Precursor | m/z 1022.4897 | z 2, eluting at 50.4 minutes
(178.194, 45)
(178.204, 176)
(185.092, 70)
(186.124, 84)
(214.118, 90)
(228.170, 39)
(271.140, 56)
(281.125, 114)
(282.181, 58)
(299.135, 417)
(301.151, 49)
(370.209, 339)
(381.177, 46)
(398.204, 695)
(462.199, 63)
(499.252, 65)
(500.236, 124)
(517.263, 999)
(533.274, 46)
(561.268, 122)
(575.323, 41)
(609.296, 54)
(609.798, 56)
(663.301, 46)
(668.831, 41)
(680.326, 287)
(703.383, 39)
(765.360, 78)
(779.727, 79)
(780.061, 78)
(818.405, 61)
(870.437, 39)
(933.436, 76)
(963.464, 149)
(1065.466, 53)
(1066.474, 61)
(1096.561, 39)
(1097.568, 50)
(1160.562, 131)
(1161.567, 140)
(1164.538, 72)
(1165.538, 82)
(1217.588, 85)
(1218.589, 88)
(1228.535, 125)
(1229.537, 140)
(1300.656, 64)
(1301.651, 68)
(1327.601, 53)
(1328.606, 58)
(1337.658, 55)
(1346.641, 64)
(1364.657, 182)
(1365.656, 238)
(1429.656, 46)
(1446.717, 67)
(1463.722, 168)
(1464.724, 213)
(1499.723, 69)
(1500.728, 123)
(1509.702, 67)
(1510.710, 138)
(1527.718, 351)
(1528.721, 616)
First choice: VTVKM(ox)GADDGGLGFYPSNVT, high
Theoretical neutral mass: 2042.9619 Da
Intensity explained: 70%
From protein: Plastocyanin (LOC112295042, A9RDX6)
Protein positions: 70-89
Neutral mass: 2042.965 Da
Fragment matches: {"517.263": "y5", "398.204": "internal PSNV", "1528.721": "b15+i", "299.135": "internal PSN", "1527.718": "b15", "680.326": "y6", "1365.656": "b14+i", "1464.724": "b15-CH4SO+i", "1364.657": "b14", "1463.722": "b15-CH4SO", "1161.567": "b12+i", "1160.562": "b12", "500.236": "y5-NH3", "1500.728": "a15+i", "281.125": "internal PSN-H2O", "1218.589": "b13+i", "1217.588": "b13", "933.436": "b9", "1499.723": "a15", "1301.651": "b14-CH4SO+i", "1509.702": "b15-H2O", "499.252": "y5-H2O", "1346.641": "b14-H2O", "1300.656": "b14-CH4SO", "462.199": "internal YPSN", "818.405": "b8", "282.181": "b3-H2O", "609.798": "b13^2+i", "609.296": "b13^2", "1097.568": "b12-CH4SO+i", "301.151": "internal SNV", "663.301": "y6-NH3", "575.323": "b5", "1096.561": "b12-CH4SO", "703.383": "b7"}

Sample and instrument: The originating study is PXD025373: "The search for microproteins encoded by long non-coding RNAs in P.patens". Sample species: Physcomitrium patens. Experimental condition: material: gametophore; extract: endogenous peptides. Was there a digestion step? No, the peptides were measured without protease treatment. MS instrument: Q Exactive HF | fragmentation: HCD.